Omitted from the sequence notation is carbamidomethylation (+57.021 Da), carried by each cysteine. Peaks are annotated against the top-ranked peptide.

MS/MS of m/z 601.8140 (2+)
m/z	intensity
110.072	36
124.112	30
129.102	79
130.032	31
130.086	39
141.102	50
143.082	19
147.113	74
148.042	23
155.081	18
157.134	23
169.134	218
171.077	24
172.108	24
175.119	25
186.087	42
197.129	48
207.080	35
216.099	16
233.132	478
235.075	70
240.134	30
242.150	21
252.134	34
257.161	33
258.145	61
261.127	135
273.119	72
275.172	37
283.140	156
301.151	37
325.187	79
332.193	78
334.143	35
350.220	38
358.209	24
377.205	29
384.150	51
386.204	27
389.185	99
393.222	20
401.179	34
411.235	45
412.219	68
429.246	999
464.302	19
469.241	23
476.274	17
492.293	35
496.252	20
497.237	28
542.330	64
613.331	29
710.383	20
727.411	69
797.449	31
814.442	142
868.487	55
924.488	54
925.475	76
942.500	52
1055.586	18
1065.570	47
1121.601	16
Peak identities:
147.11 → y1 +K
275.17 → y2 +Q
332.19 → y3 +G
429.25 → y4 +P
542.33 → y5 +I
727.41 → y7 +GQ
814.44 → y8 +S
942.50 → y9 +Q
1055.59 → y10 +L
261.13 → b2 +M(+15.99)L
389.19 → b3 +Q
129.10 → y1-H2O
130.09 → y1-NH3
257.16 → y2-H2O
258.15 → y2-NH3
411.24 → y4-H2O
412.22 → y4-NH3
710.38 → y7-NH3
924.49 → y9-H2O
925.48 → y9-NH3
197.13 → b2-CH4SO
325.19 → b3-CH4SO
469.24 → b5-CH4SO
233.13 → a2
155.08 → int PG
186.09 → int GQ
216.10 → int QS
242.15 → int LQ
273.12 → int QSG
283.14 → int PGQ
386.20 → int LQSG
401.18 → int QSGQ
Possible identities:
#1 M(+15.99)LQSGQIPGQK [high]
Modified residues: oxidation on M1
Calculated mass: 1201.6125 Da
Precursor mass error: +0.8 ppm
Bond coverage: 9 of 10
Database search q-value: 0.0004

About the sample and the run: The study covers Spodoptera frugiperda and Trichoplusia ni. Sample conditions: strain: Sf21; material: cells; extract: tryptic peptides, high pH reversed-phase prefractionated; method: MaxQuant Andromeda peak list, HCD FTMS. The proteins underwent trypsin digestion. Where isotope peaks gave a fragment's charge, it was converted to its singly charged m/z.